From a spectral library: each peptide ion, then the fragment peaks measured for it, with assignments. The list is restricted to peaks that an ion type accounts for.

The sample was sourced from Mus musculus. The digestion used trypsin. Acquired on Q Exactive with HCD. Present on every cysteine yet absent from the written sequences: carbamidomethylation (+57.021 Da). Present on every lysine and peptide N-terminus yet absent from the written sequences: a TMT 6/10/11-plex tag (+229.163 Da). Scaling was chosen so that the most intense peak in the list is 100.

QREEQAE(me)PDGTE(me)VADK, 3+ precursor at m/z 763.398
m/z=213.087 | rel=11 | id=int PD / m/z=230.171 | rel=56 | id=whole tag /
m/z=270.109 | rel=7 | id=int PDG / m/z=376.276 | rel=100 | id=y1 /
m/z=386.711 | rel=16 | id=b4++ / m/z=450.741 | rel=23 | id=b5++ /
m/z=486.259 | rel=24 | id=b6++ / m/z=491.303 | rel=24 | id=y2 /
m/z=557.789 | rel=26 | id=b7++ / m/z=562.341 | rel=48 | id=y3 /
m/z=661.409 | rel=25 | id=y4 / m/z=663.829 | rel=35 | id=b9++ /
m/z=686.346 | rel=13 | id=y11-NH3++ / m/z=733.858 | rel=6 | id=b11-H2O++ /
m/z=734.358 | rel=7 | id=b11-H2O++ isotope / m/z=755.388 | rel=7 | id=b4-NH3 /
m/z=772.414 | rel=8 | id=b4 / m/z=804.466 | rel=7 | id=y5 /
m/z=883.449 | rel=7 | id=b5-NH3 / m/z=943.518 | rel=12 | id=a6 /
m/z=954.487 | rel=7 | id=b6-NH3 / m/z=962.536 | rel=13 | id=y7 /
m/z=971.510 | rel=15 | id=b6 / m/z=1086.574 | rel=13 | id=a7 /
m/z=1114.571 | rel=11 | id=b7
Confidence in the match: fairly high

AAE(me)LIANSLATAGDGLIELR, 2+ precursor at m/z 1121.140
m/z=158.093 | rel=8 | id=y1-NH3 / m/z=175.119 | rel=25 | id=y1 /
m/z=215.139 | rel=3 | id=int IE-CO / m/z=230.170 | rel=63 | id=whole tag /
m/z=243.134 | rel=6 | id=int IE / m/z=271.177 | rel=7 | id=y2-NH3 /
m/z=273.212 | rel=27 | id=a1 / m/z=288.203 | rel=36 | id=y2 /
m/z=301.208 | rel=48 | id=b1 / m/z=315.168 | rel=3 | id=int NSL /
m/z=344.249 | rel=16 | id=a2 / m/z=372.245 | rel=53 | id=b2 /
m/z=487.307 | rel=19 | id=a3 / m/z=515.303 | rel=100 | id=b3 /
m/z=600.395 | rel=15 | id=a4 / m/z=628.387 | rel=70 | id=b4 /
m/z=700.436 | rel=71 | id=y6 / m/z=713.478 | rel=6 | id=a5 /
m/z=741.471 | rel=27 | id=b5 / m/z=812.510 | rel=16 | id=b6 /
m/z=926.553 | rel=3 | id=b7 / m/z=1013.582 | rel=8 | id=b8 /
m/z=1044.576 | rel=3 | id=y10 / m/z=1115.609 | rel=3 | id=y11 /
m/z=1315.718 | rel=3 | id=y13 / m/z=1429.768 | rel=3 | id=y14 /
m/z=1500.795 | rel=9 | id=y15
Confidence in the match: fairly high

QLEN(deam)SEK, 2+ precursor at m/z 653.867
m/z=230.170 | rel=100 | id=whole tag / m/z=330.234 | rel=24 | id=a1 /
m/z=358.229 | rel=59 | id=b1 / m/z=376.275 | rel=36 | id=y1 /
m/z=443.318 | rel=8 | id=a2 / m/z=471.313 | rel=20 | id=b2 /
m/z=505.319 | rel=9 | id=y2 / m/z=572.361 | rel=6 | id=a3 /
m/z=592.350 | rel=99 | id=y3 / m/z=600.355 | rel=26 | id=b3 /
m/z=645.357 | rel=6 | id=p-NH3++ / m/z=707.377 | rel=21 | id=y4 /
m/z=715.382 | rel=55 | id=b4 / m/z=836.419 | rel=9 | id=y5 /
m/z=949.505 | rel=8 | id=y6
Confidence in the match: high